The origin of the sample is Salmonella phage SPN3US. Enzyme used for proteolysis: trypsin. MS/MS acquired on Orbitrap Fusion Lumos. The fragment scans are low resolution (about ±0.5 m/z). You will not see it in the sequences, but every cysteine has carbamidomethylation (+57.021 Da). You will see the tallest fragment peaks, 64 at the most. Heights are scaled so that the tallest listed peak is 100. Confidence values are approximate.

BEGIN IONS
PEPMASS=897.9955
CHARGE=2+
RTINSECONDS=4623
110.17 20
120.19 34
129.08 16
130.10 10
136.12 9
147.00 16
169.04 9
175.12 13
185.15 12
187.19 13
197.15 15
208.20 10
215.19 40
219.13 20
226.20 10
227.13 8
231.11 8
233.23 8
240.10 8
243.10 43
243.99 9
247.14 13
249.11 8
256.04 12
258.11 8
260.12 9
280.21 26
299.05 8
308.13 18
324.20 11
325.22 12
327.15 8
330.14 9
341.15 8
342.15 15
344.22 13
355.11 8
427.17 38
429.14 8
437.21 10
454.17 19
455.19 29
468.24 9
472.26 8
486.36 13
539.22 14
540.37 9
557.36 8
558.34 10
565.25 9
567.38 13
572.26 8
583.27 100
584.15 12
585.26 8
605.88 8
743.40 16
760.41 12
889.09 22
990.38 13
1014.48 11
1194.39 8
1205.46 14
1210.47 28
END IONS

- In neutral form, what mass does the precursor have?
  With 1.00728 as the proton mass, (m/z − 1.00728) × 2 = 1793.976 Da.

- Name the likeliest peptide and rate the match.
  1. QPVFIPVSALCPPLEK (almost certain, 99%)

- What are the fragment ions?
  - imm F, 120.19
- y1-H2O, 129.08
- y1, 147.00
- b2-H2O, 208.20
- b2, 226.20
- y2-H2O, 258.11
- b3-NH3, 308.13
- b3, 325.22
- b4-H2O, 454.17
- b4-NH3, 455.19
- y4-H2O, 468.24
- b4, 472.26
- y4, 486.36
- y5-H2O, 565.25
- b5-H2O, 567.38
- y5, 583.27
- y5+i, 584.15
- y11(2+), 605.88
- y6, 743.40
- p-H2O(2+), 889.09
- y9, 1014.48
- b11-H2O, 1194.39
- y11, 1210.47

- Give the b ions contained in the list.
  b2, b3 and b4.

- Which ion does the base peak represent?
  The signal at m/z 583.27 corresponds to y5, namely the last 5 residues (PPLEK), charge 1+.